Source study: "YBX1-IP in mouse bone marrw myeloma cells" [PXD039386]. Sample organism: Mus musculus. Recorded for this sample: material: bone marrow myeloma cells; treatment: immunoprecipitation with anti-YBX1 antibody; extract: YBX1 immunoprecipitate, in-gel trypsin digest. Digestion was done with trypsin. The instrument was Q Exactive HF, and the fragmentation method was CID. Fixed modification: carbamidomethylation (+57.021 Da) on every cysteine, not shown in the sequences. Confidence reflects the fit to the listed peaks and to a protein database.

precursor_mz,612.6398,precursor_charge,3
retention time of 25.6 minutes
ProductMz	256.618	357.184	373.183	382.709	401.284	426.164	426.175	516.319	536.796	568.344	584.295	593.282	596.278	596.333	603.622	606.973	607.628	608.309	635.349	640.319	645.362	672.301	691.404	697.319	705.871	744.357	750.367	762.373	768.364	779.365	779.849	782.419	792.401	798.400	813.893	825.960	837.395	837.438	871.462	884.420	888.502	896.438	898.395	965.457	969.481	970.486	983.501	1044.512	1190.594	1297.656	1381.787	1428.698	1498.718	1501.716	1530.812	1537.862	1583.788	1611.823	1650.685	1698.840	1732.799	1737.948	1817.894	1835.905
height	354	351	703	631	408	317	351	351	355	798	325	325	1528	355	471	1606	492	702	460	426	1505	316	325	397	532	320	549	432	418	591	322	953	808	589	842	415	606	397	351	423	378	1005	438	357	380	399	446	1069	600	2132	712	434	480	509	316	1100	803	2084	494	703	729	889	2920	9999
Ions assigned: 401.28 = y3 +LLR, 516.32 = y4 +D, 645.36 = y5 +E, 782.42 = y6 +H, 1044.51 = y8 +FD, 1297.66 = y11 +GPV, 705.87 = y12²⁺ +L, 1611.82 = y14 +NS, 1698.84 = y15 +S, 426.18 = b4, 596.28 = b6 +LG, 792.40 = b8 +PV, 382.71 = y6-H2O²⁺, 640.32 = y11-H2O²⁺, 606.97 = precursor-NH3³⁺, 1835.91 = precursor
Proposed peptide: HSNSLGPVFDHEDLLR 0.99
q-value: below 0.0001; Species: Mus musculus; Observed mass: 1834.898 Da